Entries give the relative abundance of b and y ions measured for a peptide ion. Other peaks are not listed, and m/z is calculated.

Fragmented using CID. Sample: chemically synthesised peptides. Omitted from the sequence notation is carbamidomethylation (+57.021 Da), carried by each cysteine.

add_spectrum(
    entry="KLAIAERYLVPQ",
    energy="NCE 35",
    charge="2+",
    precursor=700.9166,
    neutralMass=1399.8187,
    mz=[244.129,343.198,426.307,497.345,529.821,579.356,626.387,627.882,775.446,782.488,904.489,945.552,975.526,1058.636,1088.610,1157.704,1159.647,1272.731],
    intensity=[44.0,6.0,2.0,1.0,4.0,21.0,1.0,12.0,2.0,1.0,3.0,2.0,7.0,14.0,2.0,100.0,6.0,3.0],
    label=["y2","y3","b4","b5","b9++","b10++","b6","b11++","y6","b7","y7","b8","y8","b9","y9","b10","y10","y11"]
)

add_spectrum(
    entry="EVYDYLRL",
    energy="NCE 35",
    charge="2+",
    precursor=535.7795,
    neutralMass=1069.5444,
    mz=[229.118,288.203,392.182,401.287,421.724,470.232,471.258,507.209,564.350,670.272,679.377,783.356,842.441,939.457,941.509],
    intensity=[15.0,100.0,4.0,91.0,77.0,32.0,20.0,17.0,67.0,9.0,84.0,6.0,65.0,5.0,1.0],
    label=["b2","y2","b3","y3","y6++","b7++","y7++","b4","y4","b5","y5","b6","y6","b7","y7"]
)

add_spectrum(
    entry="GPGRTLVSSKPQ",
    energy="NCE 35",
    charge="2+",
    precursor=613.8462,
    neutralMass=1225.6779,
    mz=[244.129,368.204,372.224,428.238,459.256,492.285,536.809,540.812,546.288,582.336,585.336,645.357,681.404,758.441,768.436,855.468,859.488,983.563,1072.611],
    intensity=[54.0,2.0,3.0,2.0,2.0,4.0,12.0,14.0,11.0,12.0,3.0,1.0,12.0,4.0,4.0,9.0,2.0,100.0,2.0],
    label=["y2","b4","y3","b9++","y4","b10++","y10++","b11++","y5","b6","y11++","y6","b7","y7","b8","b9","y8","b10","y10"]
)

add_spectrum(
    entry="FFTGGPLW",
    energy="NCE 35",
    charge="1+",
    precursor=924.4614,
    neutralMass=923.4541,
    mz=[318.181,415.234,472.255,510.235,529.277,607.287,630.325,720.372,777.393],
    intensity=[2.4,39.3,25.0,7.1,19.0,4.8,56.0,100.0,2.4],
    label=["y2","y3","y4","b5","y5","b6","y6","b7","y7"]
)

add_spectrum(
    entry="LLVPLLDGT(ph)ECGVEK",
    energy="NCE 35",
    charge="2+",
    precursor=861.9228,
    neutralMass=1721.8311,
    mz=[326.244,432.245,536.381,592.276,649.465,650.778,699.305,721.319,748.839,764.492,805.381,821.513,902.333,959.354,1074.381,1187.465,1300.549,1397.602,1447.690],
    intensity=[2.0,2.0,2.0,4.0,3.0,23.0,100.0,3.0,15.0,3.0,5.0,3.0,1.0,4.0,7.0,5.0,1.0,16.0,1.0],
    label=["b3","y4","b5","y5","b6","y11++","y12++","y6","y13++","b7","y14++","b8","y7","y8","y9","y10","y11","y12","b13"]
)

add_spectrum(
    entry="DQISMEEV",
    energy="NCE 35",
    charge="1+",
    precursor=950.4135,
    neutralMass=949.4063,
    mz=[357.177,376.171,444.209,507.212,575.249,594.244,704.292,707.328,833.335,835.387],
    intensity=[3.0,2.0,7.0,4.0,7.0,14.0,44.0,14.0,100.0,6.0],
    label=["b3","y3","b4","y4","b5","y5","b6","y6","b7","y7"]
)